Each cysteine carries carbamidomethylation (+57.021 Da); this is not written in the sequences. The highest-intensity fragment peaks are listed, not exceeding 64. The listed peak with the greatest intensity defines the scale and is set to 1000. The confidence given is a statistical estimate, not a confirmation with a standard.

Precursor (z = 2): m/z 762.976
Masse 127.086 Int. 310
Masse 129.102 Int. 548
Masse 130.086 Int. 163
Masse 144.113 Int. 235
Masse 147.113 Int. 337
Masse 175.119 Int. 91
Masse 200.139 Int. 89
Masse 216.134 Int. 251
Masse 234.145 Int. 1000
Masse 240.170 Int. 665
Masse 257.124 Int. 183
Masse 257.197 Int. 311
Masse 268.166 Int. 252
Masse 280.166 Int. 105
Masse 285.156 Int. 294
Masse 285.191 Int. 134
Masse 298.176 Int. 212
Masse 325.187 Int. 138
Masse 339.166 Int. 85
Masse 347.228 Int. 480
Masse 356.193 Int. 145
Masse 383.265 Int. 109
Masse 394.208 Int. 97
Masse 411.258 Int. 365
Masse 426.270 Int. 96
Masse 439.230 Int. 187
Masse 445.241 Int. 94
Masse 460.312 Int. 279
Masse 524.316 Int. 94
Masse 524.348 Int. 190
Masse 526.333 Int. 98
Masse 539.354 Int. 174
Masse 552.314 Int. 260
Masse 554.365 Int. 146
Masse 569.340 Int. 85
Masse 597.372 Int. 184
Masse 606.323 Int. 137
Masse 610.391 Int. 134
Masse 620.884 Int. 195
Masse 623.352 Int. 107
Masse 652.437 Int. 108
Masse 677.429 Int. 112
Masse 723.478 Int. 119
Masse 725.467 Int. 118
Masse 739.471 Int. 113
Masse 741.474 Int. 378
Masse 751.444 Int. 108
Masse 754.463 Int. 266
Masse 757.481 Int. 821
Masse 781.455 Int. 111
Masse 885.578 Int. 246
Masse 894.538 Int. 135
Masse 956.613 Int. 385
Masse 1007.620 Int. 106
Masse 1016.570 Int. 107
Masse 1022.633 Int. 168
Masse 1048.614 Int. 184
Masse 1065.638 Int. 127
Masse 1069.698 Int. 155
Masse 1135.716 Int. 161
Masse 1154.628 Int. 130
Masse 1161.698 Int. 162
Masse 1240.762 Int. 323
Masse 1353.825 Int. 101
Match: (+43.01)-KLGNLAKPTVIISK
Estimated confidence: 98%
Other contenders: none close
Modifications: carbamylation on the N-terminus
Formula: C69H125N19O19
Monoisotopic mass: 1523.9399 Da
Share of listed intensity explained: 69%
From protein: Myelin P2 protein (PMP2, P02689)
Protein positions: 32-45
Organism: Homo sapiens
Neutral mass: 1523.937 Da
Residues the ladder does not order: G3-N4, P8-V10
Matched peaks:
- y1-H2O, 129.102
- y1-NH3, 130.086
- a1, 144.113
- y1, 147.113
- internal AK, 200.139
- y2-H2O, 216.134
- y2, 234.145
- a2, 257.197
- b2-NH3, 268.166
- internal PTV-H2O, 280.166
- internal LGN, 285.156
- b2, 285.191
- internal PTV, 298.176
- b3-NH3, 325.187
- y3, 347.228
- internal GNLA, 356.193
- internal PTVI, 411.258
- internal KPTV, 426.270
- b4-NH3, 439.230
- y4, 460.312
- b10-H2O++, 524.316
- internal PTVII, 524.348
- b5-NH3, 552.314
- b5, 569.340
- y12++, 620.884
- b6-NH3, 623.352
- y13++, 677.429
- y7-H2O, 739.471
- b7-NH3, 751.444
- precursor-NH3++, 754.463
- y7, 757.481
- y8, 885.578
- y9, 956.613
- b10-NH3, 1048.614
- b10, 1065.638
- y10, 1069.698
- b11-NH3, 1161.698
- y12, 1240.762

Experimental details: Biological source: Homo sapiens. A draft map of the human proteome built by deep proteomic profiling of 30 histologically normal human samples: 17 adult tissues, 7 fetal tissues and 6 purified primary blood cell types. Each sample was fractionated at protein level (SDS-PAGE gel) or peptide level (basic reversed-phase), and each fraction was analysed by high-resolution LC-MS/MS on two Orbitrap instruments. Experimental condition: clinical group: histologically normal; time: adult; material: spinal cord; extract: basic reversed-phase peptide fractionation; method: basic reversed-phase fractionation, LTQ Orbitrap Elite; fraction: 18. Protease used: trypsin. How were the ions fragmented? By HCD.